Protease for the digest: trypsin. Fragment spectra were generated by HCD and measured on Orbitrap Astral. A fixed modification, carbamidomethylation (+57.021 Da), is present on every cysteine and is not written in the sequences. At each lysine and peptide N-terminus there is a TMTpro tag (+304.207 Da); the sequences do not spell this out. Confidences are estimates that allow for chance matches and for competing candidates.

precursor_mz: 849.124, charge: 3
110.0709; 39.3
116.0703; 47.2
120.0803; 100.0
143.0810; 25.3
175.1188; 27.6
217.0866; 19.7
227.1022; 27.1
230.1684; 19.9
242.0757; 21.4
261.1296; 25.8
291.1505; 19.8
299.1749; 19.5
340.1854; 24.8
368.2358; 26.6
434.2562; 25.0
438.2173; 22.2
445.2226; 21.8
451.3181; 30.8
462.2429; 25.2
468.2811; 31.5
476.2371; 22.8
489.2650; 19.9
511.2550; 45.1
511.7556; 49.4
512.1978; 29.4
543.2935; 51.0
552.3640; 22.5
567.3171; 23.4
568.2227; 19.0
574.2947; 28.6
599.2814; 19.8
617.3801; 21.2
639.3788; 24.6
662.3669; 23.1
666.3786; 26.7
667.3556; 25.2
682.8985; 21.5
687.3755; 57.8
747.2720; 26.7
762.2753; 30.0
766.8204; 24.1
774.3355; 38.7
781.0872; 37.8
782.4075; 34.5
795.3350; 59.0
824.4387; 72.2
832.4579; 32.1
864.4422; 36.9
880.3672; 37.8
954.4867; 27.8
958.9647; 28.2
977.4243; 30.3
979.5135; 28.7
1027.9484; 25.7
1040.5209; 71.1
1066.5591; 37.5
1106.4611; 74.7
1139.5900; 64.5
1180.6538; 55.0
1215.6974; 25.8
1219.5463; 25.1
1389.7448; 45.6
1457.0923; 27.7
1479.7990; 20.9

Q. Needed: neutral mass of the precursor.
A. The value is 2544.350 Da, the product of (m/z − 1.00728) and 3.

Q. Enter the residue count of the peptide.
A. Length: 20 residues.

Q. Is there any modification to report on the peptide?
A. Yes, the peptide has deamidation on N4.

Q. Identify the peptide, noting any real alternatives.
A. FDVN[Deamidated]TSAVQVLIEHIGNLDR [0.95]

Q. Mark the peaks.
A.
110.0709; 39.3 H immonium
116.0703; 47.2 unassigned
120.0803; 100.0 F immonium
143.0810; 25.3 unassigned
175.1188; 27.6 y1+
217.0866; 19.7 unassigned
227.1022; 27.1 unassigned
230.1684; 19.9 unassigned
242.0757; 21.4 unassigned
261.1296; 25.8 unassigned
291.1505; 19.8 unassigned
299.1749; 19.5 unassigned
340.1854; 24.8 unassigned
368.2358; 26.6 unassigned
434.2562; 25.0 unassigned
438.2173; 22.2 unassigned
445.2226; 21.8 unassigned
451.3181; 30.8 unassigned
462.2429; 25.2 unassigned
468.2811; 31.5 unassigned
476.2371; 22.8 unassigned
489.2650; 19.9 unassigned
511.2550; 45.1 unassigned
511.7556; 49.4 unassigned
512.1978; 29.4 unassigned
543.2935; 51.0 unassigned
552.3640; 22.5 unassigned
567.3171; 23.4 unassigned
568.2227; 19.0 unassigned
574.2947; 28.6 y5+
599.2814; 19.8 unassigned
617.3801; 21.2 unassigned
639.3788; 24.6 unassigned
662.3669; 23.1 unassigned
666.3786; 26.7 b3+
667.3556; 25.2 unassigned
682.8985; 21.5 unassigned
687.3755; 57.8 y6+
747.2720; 26.7 unassigned
762.2753; 30.0 unassigned
766.8204; 24.1 unassigned
774.3355; 38.7 unassigned
781.0872; 37.8 unassigned
782.4075; 34.5 unassigned
795.3350; 59.0 unassigned
824.4387; 72.2 y7+
832.4579; 32.1 y15++
864.4422; 36.9 b5-H2O+
880.3672; 37.8 unassigned
954.4867; 27.8 unassigned
958.9647; 28.2 unassigned
977.4243; 30.3 unassigned
979.5135; 28.7 unassigned
1027.9484; 25.7 unassigned
1040.5209; 71.1 b7+
1066.5591; 37.5 y9+
1106.4611; 74.7 unassigned
1139.5900; 64.5 b8+
1180.6538; 55.0 unassigned
1215.6974; 25.8 unassigned
1219.5463; 25.1 unassigned
1389.7448; 45.6 y12-NH3+
1457.0923; 27.7 unassigned
1479.7990; 20.9 b11+

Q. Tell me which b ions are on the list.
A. b3, b7, b8 and b11.

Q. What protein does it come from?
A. Clathrin heavy chain 1 (CLTC, Q00610), residues 1075 to 1094.

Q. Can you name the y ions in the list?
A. y1, y5, y6, y7, y9 and y15.

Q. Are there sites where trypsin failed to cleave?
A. No.